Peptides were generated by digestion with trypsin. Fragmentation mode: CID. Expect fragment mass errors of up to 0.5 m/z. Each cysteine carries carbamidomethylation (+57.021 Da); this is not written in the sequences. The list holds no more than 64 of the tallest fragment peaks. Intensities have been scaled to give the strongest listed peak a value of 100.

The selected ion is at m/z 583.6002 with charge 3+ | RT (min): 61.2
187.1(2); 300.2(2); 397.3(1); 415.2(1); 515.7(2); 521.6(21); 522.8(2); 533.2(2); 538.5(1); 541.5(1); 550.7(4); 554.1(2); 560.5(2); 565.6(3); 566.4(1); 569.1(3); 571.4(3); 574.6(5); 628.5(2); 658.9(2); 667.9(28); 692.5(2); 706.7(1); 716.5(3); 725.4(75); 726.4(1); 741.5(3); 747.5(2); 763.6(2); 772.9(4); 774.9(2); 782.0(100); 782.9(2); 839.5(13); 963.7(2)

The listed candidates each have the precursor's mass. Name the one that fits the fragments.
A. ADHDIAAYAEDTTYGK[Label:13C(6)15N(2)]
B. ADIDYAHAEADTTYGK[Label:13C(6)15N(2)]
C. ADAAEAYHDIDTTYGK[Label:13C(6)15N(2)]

Choose B, ADIDYAHAEADTTYGK[Label:13C(6)15N(2)]. b and y ions matched: 4 for A, 11 for B and 5 for C.

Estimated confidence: 99%
Peaks accounted for:
mz,ion
963.7,y9
667.9,y12++
725.4,y13++
782.0,y14++
521.6,y14+++
839.5,y15++
187.1,b2
716.5,y13-H2O++
772.9,y14-H2O++